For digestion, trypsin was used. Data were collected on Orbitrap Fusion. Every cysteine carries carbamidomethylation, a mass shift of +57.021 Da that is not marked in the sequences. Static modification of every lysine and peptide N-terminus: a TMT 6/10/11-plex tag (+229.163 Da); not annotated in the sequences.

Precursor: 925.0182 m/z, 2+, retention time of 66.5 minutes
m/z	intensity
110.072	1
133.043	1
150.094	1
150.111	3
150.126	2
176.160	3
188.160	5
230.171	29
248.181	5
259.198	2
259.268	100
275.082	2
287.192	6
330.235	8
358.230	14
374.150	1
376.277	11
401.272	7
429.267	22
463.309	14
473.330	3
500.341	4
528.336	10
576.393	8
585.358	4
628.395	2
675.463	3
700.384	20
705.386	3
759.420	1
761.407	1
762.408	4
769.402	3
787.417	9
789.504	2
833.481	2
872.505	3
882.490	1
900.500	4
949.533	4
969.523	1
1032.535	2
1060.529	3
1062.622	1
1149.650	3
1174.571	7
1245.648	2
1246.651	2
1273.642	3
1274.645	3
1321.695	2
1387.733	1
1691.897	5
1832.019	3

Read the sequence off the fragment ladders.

Taking the precursor at m/z 925.0182 with its charge of 2+, we get a neutral mass of 1848.022 Da.

Beginning at water plus a proton (19.018), read the y ions from the C-terminus:
y1 376.277: +357.259 = K(+229.16)
y2 463.309: +87.032 = S
y3 576.393: +113.084 = L/I
y4 675.463: +99.070 = V
y5 789.504: +114.041 = N
y6 949.533: +160.029 = C(+57.02)
y7 1062.622: +113.089 = L/I
y8 1149.650: +87.028 = S
y10 1321.695: +172.045 = perhaps D + G (order unknown)
Spacing between the final y ion and MH+: 527.33 = an unresolved gap

b series (read from the N-terminus; start 1.007, a proton):
b1 287.192: +286.185 = G with the terminal +229.16
b2 358.230: +71.038 = A
b3 429.267: +71.037 = A
b4 528.336: +99.069 = V
b5 585.358: +57.022 = G
b6 700.384: +115.026 = D
b7 787.417: +87.033 = S
b8 900.500: +113.083 = L/I
b9 1060.529: +160.029 = C(+57.02)
b10 1174.571: +114.042 = N
b11 1273.642: +99.071 = V
Gap from the last b ion to MH+ - H2O: 557.38 = an unresolved gap

Matched peptide: GAAVGDSLCNVLSK. Calculated mass: 1848.018 Da. The masses do not tell L from I, so that choice is not read from the ladders.

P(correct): 99%
Fragment assignments:
376.277 y1 +K
463.309 y2 +S
576.393 y3 +L
675.463 y4 +V
789.504 y5 +N
949.533 y6 +C
1062.622 y7 +L
1149.650 y8 +S
1321.695 y10 +GD
287.192 b1 +G
358.230 b2 +A
429.267 b3 +A
528.336 b4 +V
585.358 b5 +G
700.384 b6 +D
787.417 b7 +S
900.500 b8 +L
1060.529 b9 +C
1174.571 b10 +N
1273.642 b11 +V
769.402 b7-H2O
882.490 b8-H2O
259.198 a1
330.235 a2
401.272 a3
500.341 a4
759.420 a7
872.505 a8
1032.535 a9
1245.648 a11
275.082 internal CN
374.150 internal CNV
133.043 imm C(cam)
230.171 whole tag
1246.651 a11 isotope
1274.645 b11 isotope